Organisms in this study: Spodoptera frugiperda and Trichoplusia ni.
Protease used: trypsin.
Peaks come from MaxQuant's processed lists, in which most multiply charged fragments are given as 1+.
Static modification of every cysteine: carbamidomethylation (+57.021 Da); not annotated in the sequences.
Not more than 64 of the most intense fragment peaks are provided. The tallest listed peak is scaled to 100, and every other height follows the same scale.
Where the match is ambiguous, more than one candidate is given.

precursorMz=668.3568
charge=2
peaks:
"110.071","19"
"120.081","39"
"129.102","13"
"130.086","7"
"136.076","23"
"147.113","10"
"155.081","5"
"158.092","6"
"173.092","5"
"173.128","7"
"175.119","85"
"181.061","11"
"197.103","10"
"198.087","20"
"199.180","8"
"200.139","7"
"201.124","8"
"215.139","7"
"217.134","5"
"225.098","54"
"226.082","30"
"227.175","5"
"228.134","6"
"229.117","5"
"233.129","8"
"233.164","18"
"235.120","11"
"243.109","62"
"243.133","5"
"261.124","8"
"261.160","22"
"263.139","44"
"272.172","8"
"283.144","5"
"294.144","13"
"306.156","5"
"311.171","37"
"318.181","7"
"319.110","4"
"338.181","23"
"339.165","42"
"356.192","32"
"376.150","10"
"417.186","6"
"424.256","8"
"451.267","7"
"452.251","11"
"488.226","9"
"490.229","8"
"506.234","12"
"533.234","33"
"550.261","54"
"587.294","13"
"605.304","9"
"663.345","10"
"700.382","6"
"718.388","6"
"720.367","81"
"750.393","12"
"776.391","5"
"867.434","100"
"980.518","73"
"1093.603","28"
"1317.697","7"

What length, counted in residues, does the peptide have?
Residue count: 11.

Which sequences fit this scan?
- QNILFGLPYDR (0.99)

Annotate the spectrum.
F immonium 120.081, Y immonium 136.076, y1-NH3 158.092, y1 175.119, internal-IL-CO 199.180, internal-NI-CO 200.139, b2-H2O 225.098, b2-NH3 226.082, internal-IL 227.175, internal-NI 228.134, internal-PY-CO 233.129, internal-LF-CO 233.164, b2 243.109, internal-PY 261.124, internal-LF 261.160, internal-LFG 318.181, b3-H2O 338.181, b3-NH3 339.165, b3 356.192, internal-PYD 376.150, b4-H2O 451.267, b4-NH3 452.251, y4-NH3 533.234, y4 550.261, y5 663.345, y6 720.367, y7 867.434, y8 980.518, y9 1093.603

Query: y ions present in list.
y1, y4, y5, y6, y7, y8 and y9.

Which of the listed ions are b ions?
b2 and b3.